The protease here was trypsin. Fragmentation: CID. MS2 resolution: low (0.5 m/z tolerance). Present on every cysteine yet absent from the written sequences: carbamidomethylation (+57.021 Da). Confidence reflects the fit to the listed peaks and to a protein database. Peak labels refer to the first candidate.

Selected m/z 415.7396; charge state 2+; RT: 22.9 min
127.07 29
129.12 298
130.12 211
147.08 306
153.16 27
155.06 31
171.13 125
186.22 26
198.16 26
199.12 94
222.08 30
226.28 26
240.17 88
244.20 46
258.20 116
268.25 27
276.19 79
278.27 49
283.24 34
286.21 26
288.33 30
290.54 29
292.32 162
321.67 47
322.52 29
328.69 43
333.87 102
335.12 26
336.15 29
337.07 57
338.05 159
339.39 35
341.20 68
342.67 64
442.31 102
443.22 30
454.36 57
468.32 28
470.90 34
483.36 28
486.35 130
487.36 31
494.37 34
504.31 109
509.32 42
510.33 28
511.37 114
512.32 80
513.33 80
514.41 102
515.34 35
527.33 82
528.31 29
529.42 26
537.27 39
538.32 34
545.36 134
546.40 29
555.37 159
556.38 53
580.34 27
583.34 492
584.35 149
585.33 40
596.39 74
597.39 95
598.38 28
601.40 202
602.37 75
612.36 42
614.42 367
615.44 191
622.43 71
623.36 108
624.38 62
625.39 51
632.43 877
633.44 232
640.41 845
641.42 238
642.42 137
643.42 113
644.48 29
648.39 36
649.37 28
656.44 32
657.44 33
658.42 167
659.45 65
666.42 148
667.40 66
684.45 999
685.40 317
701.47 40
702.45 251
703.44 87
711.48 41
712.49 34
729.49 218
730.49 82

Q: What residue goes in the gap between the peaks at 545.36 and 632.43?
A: The match is serine (S): gap 87.07, residue mass 87.03.

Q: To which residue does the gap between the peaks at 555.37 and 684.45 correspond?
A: The two peaks differ by 129.08; this matches glutamate (E), residue mass 129.04.

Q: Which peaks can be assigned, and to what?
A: 129.12 [y1-H2O], 147.08 [y1], 171.13 [a2], 199.12 [b2], 258.20 [a3 or y2-H2O], 268.25 [b3-H2O], 276.19 [y2], 286.21 [b3], 442.31 [b4], 443.22 [b4+i], 527.33 [y4-H2O or a5], 545.36 [y4], 546.40 [y4+i], 555.37 [b5], 556.38 [b5+i], 632.43 [y5], 633.44 [y5+i], 666.42 [b6-H2O], 684.45 [b6], 685.40 [b6+i], 711.48 [y6-H2O], 729.49 [y6], 730.49 [y6+i]

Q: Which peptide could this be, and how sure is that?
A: TPSRLEK, 95%

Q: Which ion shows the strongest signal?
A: The peak at m/z 684.45 belongs to b6, i.e. the first 6 residues (TPSRLE), charge 1+.

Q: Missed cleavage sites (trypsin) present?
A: The peptide has 1, after R4.